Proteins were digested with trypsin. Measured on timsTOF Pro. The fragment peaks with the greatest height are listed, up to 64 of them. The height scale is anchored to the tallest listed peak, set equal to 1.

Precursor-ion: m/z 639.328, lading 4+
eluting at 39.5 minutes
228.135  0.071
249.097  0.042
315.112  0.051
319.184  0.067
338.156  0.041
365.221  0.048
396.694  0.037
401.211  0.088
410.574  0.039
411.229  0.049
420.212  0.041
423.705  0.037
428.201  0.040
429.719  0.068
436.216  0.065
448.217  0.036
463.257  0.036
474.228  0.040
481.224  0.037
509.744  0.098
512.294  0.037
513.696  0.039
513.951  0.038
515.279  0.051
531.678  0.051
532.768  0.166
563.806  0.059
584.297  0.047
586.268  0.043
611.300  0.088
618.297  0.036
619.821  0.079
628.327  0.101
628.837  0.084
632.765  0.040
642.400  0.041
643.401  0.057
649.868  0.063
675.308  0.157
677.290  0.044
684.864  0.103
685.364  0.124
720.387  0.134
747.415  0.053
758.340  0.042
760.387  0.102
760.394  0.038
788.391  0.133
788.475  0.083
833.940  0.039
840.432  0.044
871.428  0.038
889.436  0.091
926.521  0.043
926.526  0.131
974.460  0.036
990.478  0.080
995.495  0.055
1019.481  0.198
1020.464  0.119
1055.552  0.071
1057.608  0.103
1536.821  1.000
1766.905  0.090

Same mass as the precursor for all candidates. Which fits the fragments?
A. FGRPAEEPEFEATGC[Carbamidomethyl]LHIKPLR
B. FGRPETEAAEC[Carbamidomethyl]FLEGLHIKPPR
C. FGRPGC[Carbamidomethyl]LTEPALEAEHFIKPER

C fits best. A count of matched b and y ions gives 1 for A, 1 for B and 16 for C.

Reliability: very strong
Fragment annotation: PGC[Carbamidomethyl] internal = 315.11, b6^2 = 338.16, y3 = 401.21, b8-18^2 = 436.22, b9^2 = 509.74, b5 = 515.28, y9^2 = 563.81, PALEAE internal = 611.30, y10-17^2 = 619.82, y10^2 = 628.33, y5 = 642.40, b6 = 675.31, y11^2 = 684.86, y11^2 M+1 = 685.36, y12^2 = 720.39, y13-17^2 = 760.39, b7 = 788.39, b8-18 = 871.43, b8 = 889.44, y7 = 926.52, y8 = 1055.55, y13 = 1536.82, y15 = 1766.91